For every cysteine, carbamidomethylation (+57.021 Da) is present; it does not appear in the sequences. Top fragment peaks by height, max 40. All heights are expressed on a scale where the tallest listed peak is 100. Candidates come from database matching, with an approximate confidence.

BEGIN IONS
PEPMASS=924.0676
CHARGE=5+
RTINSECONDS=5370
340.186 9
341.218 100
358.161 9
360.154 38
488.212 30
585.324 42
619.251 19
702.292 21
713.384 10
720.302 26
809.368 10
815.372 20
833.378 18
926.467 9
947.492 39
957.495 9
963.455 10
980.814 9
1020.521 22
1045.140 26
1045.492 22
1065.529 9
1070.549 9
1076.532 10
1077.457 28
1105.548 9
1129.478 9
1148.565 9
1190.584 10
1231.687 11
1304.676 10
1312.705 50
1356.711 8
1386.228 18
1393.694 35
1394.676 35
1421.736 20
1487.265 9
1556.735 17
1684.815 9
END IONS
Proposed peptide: NLIPFDQMTIEDLNEAFPETKLDKKKYPYWPHQPIENL at M+1 (0.40); else NLIPFDQMTIEDLN(deam)EAFPETKLDKKKYPYWPHQPIENL (0.25); else NLIPFDQ(deam)MTIEDLNEAFPETKLDKKKYPYWPHQPIENL (0.20)
Protein: ATP synthase peripheral stalk subunit d, mitochondrial (ATP5PD, O75947); Position in protein: 124-161; Organism: Homo sapiens; Observed mass: 4615.302 Da (M+1 peak)
What each peak is, taking the likeliest candidate:
* 585.324 = y5
* 713.384 = y6
* 947.492 = y8
* 1393.694 = y11
* 1556.735 = y12
* 1684.815 = y13
* 1312.705 = y21 2+
* 1386.228 = y22 2+
* 1421.736 = y23 2+
* 341.218 = b3
* 1020.521 = b26 3+
* 358.161 = y3-NH3
* 340.186 = internal PIE
* 360.154 = internal PFD
* 488.212 = internal PFDQ
* 619.251 = internal PFDQM
* 720.302 = internal PFDQMT
* 809.368 = internal PYWPHQ

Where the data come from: Origin (species): Homo sapiens. Fragmentation method: HCD.